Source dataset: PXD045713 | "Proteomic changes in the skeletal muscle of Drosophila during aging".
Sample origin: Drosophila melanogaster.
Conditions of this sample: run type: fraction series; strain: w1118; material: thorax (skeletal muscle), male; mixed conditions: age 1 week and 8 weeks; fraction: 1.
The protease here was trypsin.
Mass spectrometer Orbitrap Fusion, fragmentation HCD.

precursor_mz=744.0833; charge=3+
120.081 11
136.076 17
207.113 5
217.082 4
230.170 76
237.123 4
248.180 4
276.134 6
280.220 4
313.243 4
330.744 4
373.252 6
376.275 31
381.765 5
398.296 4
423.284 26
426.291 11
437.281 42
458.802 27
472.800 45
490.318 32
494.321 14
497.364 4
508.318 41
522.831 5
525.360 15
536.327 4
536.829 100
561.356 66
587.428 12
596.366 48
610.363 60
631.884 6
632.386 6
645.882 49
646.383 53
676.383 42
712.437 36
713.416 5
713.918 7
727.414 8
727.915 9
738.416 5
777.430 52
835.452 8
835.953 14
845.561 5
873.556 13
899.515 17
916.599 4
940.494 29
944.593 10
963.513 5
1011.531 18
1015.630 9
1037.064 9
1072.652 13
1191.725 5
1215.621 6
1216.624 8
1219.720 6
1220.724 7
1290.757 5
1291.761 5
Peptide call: (tmt)-K(tmt)TGQAAGFAYTDANK(tmt) 0.99
Formula: C91[13C]12H163N22[15N]3O29; Calculated monoisotopic mass: 2229.2362 Da; Matched intensity: 77%; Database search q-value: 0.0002; Source protein: Cytochrome c-2 (Cyt-c-p, P84029); Protein positions: 44-58
Marked peaks: b7^2 = 536.829, tag ion = 230.170, y3 = 561.356, b8^2 = 610.363, b9^2 iso1 = 646.383, y5 = 777.430, b9^2 = 645.882, b5^2 = 472.800, y4 = 676.383, b4^2 = 437.281, b6^2 = 508.318, y2 = 490.318, y1 = 376.275, y6 = 940.494, y7 = 1011.531, Imm-Y = 136.076, b12^2 iso1 = 835.953, b4 = 873.556, b7 = 1072.652, b1 = 587.428, Imm-F = 120.081, b5 = 944.593, b10^2 iso1 = 727.915, b6 = 1015.630, b12^2 = 835.452, y9 iso1 = 1216.624, b10^2 = 727.414, b8 iso1 = 1220.724, b8 = 1219.720, b3^2 = 373.252, y9 = 1215.621, int. AGF = 276.134, a8 = 1191.725, b9 iso1 = 1291.761, b9 = 1290.757, a4 = 845.561, prec-17^3 = 738.416, a5 = 916.599, int. TD = 217.082